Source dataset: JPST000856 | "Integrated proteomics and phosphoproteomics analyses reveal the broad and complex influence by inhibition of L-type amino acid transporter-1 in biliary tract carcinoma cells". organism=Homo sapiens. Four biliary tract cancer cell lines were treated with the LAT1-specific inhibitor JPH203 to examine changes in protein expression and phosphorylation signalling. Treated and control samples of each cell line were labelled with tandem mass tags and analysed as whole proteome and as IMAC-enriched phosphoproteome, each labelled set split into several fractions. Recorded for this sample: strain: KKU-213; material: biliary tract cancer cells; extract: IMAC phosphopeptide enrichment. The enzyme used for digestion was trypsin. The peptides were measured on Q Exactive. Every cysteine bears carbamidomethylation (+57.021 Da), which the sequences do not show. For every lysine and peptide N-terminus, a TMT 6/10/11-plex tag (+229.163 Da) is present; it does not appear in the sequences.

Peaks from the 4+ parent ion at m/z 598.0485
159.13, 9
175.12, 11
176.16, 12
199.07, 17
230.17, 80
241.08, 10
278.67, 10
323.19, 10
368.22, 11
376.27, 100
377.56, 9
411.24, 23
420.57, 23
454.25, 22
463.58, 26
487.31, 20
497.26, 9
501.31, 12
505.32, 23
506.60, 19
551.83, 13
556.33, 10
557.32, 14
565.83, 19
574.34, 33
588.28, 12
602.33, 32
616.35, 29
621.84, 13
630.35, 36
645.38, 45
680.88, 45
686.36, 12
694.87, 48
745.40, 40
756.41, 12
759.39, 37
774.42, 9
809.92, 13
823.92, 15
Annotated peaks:
376.27 → y1
505.32 → y2
501.31 → b4^2
565.83 → b5^2
377.56 → b5^3
630.35 → b6^2
420.57 → b6^3
694.87 → b7^2
463.58 → b7^3
759.39 → b8^2
506.60 → b8^3
823.92 → b9^2
487.31 → y2-H2O
574.34 → y3-H3PO4
645.38 → y4-H3PO4
323.19 → y4-H3PO4^2
774.42 → y5-H3PO4
557.32 → b5-NH3^2
621.84 → b6-NH3^2
686.36 → b7-NH3^2
230.17 → intact tag
ID: KREEEEEEEAS(+79.97)EK
Conf.: near certain, 99%
PTMs: phosphorylation on S11
Chemical formula: C88[13C]12H165N21[15N]3O40P
Monoisotopic mass: 2388.1666 Da
Precursor error: -0.7 ppm
Share of listed intensity explained: 64%
Backbone bonds with an ion: 8 of 12
Protein match: Pre-mRNA-splicing factor ATP-dependent RNA helicase DHX16 (DHX16, O60231)
Residues: 131-143
Protein's organism: Homo sapiens